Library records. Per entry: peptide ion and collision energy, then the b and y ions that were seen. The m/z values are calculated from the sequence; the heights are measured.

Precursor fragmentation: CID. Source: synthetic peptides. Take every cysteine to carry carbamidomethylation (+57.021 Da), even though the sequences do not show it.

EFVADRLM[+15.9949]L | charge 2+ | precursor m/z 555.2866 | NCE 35
277.118	15	b2
279.137	26	y2
367.697	5	y6^2
376.187	13	b3
392.221	20	y3
417.231	27	y7^2
447.224	7	b4
489.739	100	b8^2
490.765	6	y8^2
548.323	21	y4
663.349	34	y5
718.352	6	b6
734.387	65	y6
831.436	14	b7
833.455	29	y7
978.471	5	b8

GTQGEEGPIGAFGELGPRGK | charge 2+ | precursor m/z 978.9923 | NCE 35
344.156	3	b4
457.288	13	y4
473.199	3	b5
514.310	39	y5
516.285	2	y10^2
544.796	3	y11^2
602.242	5	b6
627.394	35	y6
649.864	6	y13^2
659.263	4	b7
678.375	18	y14^2
742.896	28	y15^2
756.316	14	b8
807.418	11	y16^2
813.458	53	y8
835.928	23	y17^2
869.400	12	b9
877.429	6	b18^2
899.958	10	y18^2
905.940	7	b19^2
926.421	14	b10
960.526	56	y9
997.458	6	b11
1031.563	23	y10
1088.585	100	y11
1144.527	8	b12
1201.548	6	b13
1298.722	46	y13
1330.591	9	b14
1355.743	79	y14
1443.675	10	b15
1484.786	21	y15
1500.697	4	b16
1613.828	3	y16
1670.850	8	y17

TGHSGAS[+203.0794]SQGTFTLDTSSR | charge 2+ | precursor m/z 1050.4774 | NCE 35
349.183	9	y3
383.167	7	b4
450.231	68	y4
508.718	1	b9^2
511.226	17	b6
514.256	5	y9^2
537.228	2	b10^2
565.258	18	y5
650.312	3	y12^2
678.342	8	y6
768.352	5	b14^2
779.389	37	y7
795.368	5	y13^2
801.337	14	b7
859.397	2	y15^2
876.390	7	b16^2
888.369	9	b8
902.913	8	y16^2
926.458	56	y8
963.422	12	b18^2
971.443	100	y17^2
999.954	8	y18^2
1016.428	18	b9
1027.505	24	y9
1084.527	48	y10
1174.497	5	b11
1212.585	25	y11
1299.618	25	y12
1321.566	8	b12
1422.613	2	b13
1535.697	11	b14
1589.729	13	y13
1650.724	20	b15
1660.766	6	y14
1717.787	4	y15
1751.772	2	b16
1804.820	14	y16
1838.804	4	b17
1925.836	3	b18

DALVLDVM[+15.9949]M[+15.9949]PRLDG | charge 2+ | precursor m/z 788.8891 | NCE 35
300.155	33	b3
304.150	1	y3
399.224	41	b4
426.191	1	y7^2
460.251	7	y4
512.308	23	b5
533.239	4	y9^2
557.304	74	y5
589.781	10	y10^2
627.335	17	b6
637.318	17	b11^2
639.315	46	y11^2
693.860	23	b12^2
695.857	31	y12^2
704.340	53	y6
726.403	39	b7
731.376	11	y13^2
751.373	37	b13^2
851.375	65	y7
873.439	31	b8
950.443	40	y8
1020.474	61	b9
1065.470	100	y9
1117.527	4	b10
1178.554	97	y10
1273.628	5	b11
1277.623	10	y11

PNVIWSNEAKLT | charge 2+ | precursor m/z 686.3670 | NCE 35
212.103	12	b2
233.150	4	y2
311.171	26	b3
361.245	4	y3
424.255	18	b4
432.282	5	y4
531.285	2	y9^2
561.324	17	y5
570.296	15	b10^2
610.335	17	b5
626.838	100	b11^2
637.841	2	y11^2
675.367	2	y6
697.367	6	b6
762.399	17	y7
811.410	7	b7
940.452	6	b8
948.479	36	y8
1011.489	17	b9
1061.563	17	y9
1139.584	21	b10
1160.631	8	y10
1252.668	2	b11
1274.674	2	y11

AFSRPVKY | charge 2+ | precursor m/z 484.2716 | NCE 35
182.081	37	y1
219.113	26	b2
306.145	4	b3
310.176	25	y2
329.687	2	b6^2
375.219	12	y6^2
393.735	29	b7^2
409.245	2	y3
448.753	27	y7^2
462.246	25	b4
506.297	11	y4
559.299	2	b5
658.367	100	b6
662.398	6	y5
749.430	67	y6
786.462	79	b7
896.499	2	y7

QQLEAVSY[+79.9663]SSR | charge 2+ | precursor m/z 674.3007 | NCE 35
257.124	5	b2
262.151	9	y2
340.126	1	y5^2
349.183	24	y3
370.208	4	b3
389.660	2	y6^2
425.179	2	y7^2
489.700	6	y8^2
499.251	8	b4
546.242	17	y9^2
570.288	7	b5
592.213	36	y4
610.271	7	y10^2
679.245	39	y5
756.389	3	b7
778.313	92	y6
849.350	100	y7
978.393	40	y8
999.418	3	b8
1086.450	2	b9
1091.477	27	y9
1173.482	1	b10

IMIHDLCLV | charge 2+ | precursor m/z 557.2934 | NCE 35
231.170	14	y2
245.132	3	b2
391.201	10	y3
442.212	46	b7^2
495.275	4	b4
498.754	100	b8^2
504.285	1	y4
610.302	3	b5
723.386	16	b6
756.371	3	y6
869.455	11	y7
883.416	70	b7
996.501	24	b8
1000.495	1	y8

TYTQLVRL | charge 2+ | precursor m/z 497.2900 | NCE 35
265.118	38	b2
288.203	44	y2
365.235	17	y6^2
366.166	16	b3
387.271	34	y3
431.743	74	b7^2
446.766	4	y7^2
607.309	13	b5
628.414	19	y5
706.377	23	b6
729.462	100	y6
862.478	10	b7

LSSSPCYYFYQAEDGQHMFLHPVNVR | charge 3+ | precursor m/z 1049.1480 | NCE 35
361.209	1	y6^2
491.285	1	y8^2
556.805	2	y9^2
584.352	16	y5
625.335	4	y10^2
632.271	2	b6
689.364	1	y11^2
717.875	11	y12^2
721.410	8	y6
775.388	6	y13^2
795.334	2	b7
834.494	3	y7
839.910	9	y14^2
875.428	17	y15^2
939.457	13	y16^2
958.398	3	b8
981.563	7	y8
1017.420	10	b17^2
1020.989	37	y17^2
1094.523	41	y18^2
1105.466	1	b9
1112.603	3	y9
1156.475	2	b19^2
1176.055	44	y19^2
1213.017	3	b20^2
1249.662	3	y10
1257.587	21	y20^2
1268.529	2	b10
1281.546	9	b21^2
1330.073	3	b22^2
1337.602	16	y21^2
1377.721	7	y11
1379.607	3	b23^2
1386.128	100	y22^2
1396.588	3	b11
1429.644	11	y23^2
1434.742	4	y12
1436.628	2	b24^2
1467.625	2	b12
1473.160	16	y24^2
1486.163	2	b25^2
1516.676	2	y25^2
1711.694	3	b14

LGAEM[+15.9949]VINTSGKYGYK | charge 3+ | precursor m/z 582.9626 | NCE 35
171.113	2	b2
242.150	2	b3
310.176	3	y2
371.193	2	b4
401.708	2	y7^2
452.232	3	y8^2
509.254	7	y9^2
518.228	3	b5
530.261	3	y4
565.796	14	y10^2
615.330	9	y11^2
617.296	6	b6
658.356	1	y5
688.848	35	y12^2
715.377	5	y6
730.380	4	b7
753.369	17	y13^2
788.887	44	y14^2
800.887	1	b15^2
802.409	4	y7
817.398	100	y15^2
844.423	1	b8
903.457	3	y8
1017.500	5	y9

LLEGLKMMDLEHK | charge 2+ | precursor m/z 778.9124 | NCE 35
227.175	2	b2
284.172	22	y2
356.218	4	b3
386.687	4	y6^2
413.214	16	y3
516.267	6	b9^2
526.298	61	y4
601.307	18	y10^2
637.330	4	b11^2
641.325	10	y5
654.419	10	b6
665.828	20	y11^2
705.860	57	b12^2
722.370	18	y12^2
772.366	12	y6
785.459	12	b7
903.406	51	y7
916.499	8	b8
1031.501	100	y8
1144.585	14	y9
1201.607	16	y10
1273.653	53	b11
1330.649	6	y11
1410.712	8	b12